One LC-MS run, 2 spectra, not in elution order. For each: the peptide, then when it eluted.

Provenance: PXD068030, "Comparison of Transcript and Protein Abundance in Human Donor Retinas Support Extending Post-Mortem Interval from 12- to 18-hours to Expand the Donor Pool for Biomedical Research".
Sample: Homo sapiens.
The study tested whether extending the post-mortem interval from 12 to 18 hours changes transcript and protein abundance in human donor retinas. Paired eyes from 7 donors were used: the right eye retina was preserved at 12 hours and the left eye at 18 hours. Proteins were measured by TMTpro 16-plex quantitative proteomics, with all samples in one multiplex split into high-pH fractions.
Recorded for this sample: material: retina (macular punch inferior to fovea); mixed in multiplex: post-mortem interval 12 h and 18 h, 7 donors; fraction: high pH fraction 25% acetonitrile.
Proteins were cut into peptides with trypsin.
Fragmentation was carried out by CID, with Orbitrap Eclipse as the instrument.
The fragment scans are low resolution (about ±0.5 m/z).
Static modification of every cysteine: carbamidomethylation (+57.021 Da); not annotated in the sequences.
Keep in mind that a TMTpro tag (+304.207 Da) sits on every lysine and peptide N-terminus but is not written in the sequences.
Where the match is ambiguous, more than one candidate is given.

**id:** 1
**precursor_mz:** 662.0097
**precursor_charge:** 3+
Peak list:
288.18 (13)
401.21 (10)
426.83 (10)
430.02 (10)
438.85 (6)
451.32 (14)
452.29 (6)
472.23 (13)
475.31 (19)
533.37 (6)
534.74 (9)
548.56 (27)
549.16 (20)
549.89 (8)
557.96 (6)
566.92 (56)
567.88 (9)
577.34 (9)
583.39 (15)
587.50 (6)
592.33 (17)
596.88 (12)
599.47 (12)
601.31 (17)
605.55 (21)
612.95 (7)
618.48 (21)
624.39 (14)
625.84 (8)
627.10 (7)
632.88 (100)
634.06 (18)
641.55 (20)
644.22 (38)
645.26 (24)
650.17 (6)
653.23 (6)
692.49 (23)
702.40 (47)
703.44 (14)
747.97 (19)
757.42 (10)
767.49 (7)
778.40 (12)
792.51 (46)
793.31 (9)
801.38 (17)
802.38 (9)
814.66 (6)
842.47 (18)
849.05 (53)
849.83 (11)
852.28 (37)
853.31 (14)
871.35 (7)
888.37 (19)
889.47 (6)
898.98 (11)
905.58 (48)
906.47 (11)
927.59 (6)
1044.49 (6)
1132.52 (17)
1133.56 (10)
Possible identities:
- SANCDPFSVTEALIR, 0.99
Peak annotations: 288.18 -> y2, 401.21 -> y3, 472.23 -> y4, 549.16 -> b7(2+) or a3, 557.96 -> y10-H2O(2+), 566.92 -> y10(2+), 577.34 -> b3, 592.33 -> b8(2+), 601.31 -> y5, 624.39 -> y11(2+), 632.88 -> b9-H2O(2+), 692.49 -> b10(2+), 702.40 -> y6, 703.44 -> y6 isotope, 747.97 -> b11-H2O(2+), 792.51 -> b12(2+), 801.38 -> y7, 802.38 -> y7 isotope, 849.05 -> b13(2+), 852.28 -> b5, 853.31 -> b5 isotope, 871.35 -> y8-NH3, 888.37 -> y8, 889.47 -> y8 isotope, 905.58 -> b14(2+), 1132.52 -> y10, 1133.56 -> y10 isotope
tR = 80.7 min

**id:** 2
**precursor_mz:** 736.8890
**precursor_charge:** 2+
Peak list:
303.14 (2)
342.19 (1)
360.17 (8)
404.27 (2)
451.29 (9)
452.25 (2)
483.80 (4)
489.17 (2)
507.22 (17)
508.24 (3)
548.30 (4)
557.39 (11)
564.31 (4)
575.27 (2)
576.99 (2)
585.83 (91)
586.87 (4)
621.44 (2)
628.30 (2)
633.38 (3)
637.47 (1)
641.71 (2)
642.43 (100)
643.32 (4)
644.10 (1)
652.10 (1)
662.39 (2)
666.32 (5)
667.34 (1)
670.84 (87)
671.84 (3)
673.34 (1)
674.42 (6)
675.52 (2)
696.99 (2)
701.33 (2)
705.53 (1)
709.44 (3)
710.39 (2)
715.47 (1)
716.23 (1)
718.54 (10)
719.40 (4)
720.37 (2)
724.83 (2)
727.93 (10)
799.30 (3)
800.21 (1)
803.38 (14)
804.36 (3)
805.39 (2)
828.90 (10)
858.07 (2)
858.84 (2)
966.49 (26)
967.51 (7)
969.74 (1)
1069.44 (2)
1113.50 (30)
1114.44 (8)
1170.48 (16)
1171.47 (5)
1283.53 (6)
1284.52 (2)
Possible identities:
- VGNVEYFGLGN, 0.99
Peak annotations: 303.14 -> y3, 360.17 -> y4, 507.22 -> y5, 508.24 -> y5 isotope, 557.39 -> b3-H2O, 674.42 -> b4, 675.52 -> b4 isotope, 727.93 -> precursor-H2O(2+), 799.30 -> y7, 800.21 -> y7 isotope, 803.38 -> b5, 804.36 -> b5 isotope, 966.49 -> b6, 967.51 -> b6 isotope, 1069.44 -> y10, 1113.50 -> b7, 1114.44 -> b7 isotope, 1170.48 -> b8, 1171.47 -> b8 isotope, 1283.53 -> b9, 1284.52 -> b9 isotope
tR = 79.0 min